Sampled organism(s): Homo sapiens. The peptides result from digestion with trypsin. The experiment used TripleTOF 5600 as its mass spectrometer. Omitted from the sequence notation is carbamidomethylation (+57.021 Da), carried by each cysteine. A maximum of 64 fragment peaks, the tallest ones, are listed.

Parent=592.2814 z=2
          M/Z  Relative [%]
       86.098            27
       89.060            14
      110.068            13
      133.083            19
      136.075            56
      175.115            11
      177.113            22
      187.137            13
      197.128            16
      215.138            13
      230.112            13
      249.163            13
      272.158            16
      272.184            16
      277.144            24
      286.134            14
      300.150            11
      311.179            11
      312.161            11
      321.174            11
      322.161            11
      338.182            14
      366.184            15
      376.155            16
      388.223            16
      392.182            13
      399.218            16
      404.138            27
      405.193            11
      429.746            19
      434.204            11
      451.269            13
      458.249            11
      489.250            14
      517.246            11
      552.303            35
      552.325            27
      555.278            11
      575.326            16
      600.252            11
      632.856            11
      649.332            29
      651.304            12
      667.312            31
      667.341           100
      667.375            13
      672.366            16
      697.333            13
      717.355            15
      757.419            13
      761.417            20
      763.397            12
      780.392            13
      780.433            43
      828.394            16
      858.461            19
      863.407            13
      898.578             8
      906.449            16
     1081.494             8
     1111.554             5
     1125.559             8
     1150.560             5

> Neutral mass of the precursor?
Neutral mass = 2 × (m/z − 1.00728) = 1182.548 Da.

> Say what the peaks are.
86.098	L/I immonium
136.075	Y immonium
338.182	y2
376.155	a3
392.182	internal YLD
404.138	b3
451.269	y3
552.303	y4
649.332	y5-H2O
667.341	y5
763.397	y6-NH3
780.433	y6

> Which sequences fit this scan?
(pyro)-QEYLDTLYR
Match confidence: 99%

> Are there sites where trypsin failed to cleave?
No, none.

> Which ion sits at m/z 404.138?
m/z 404.138 is identified as b3, representing the first 3 residues (QEY), charge 1+.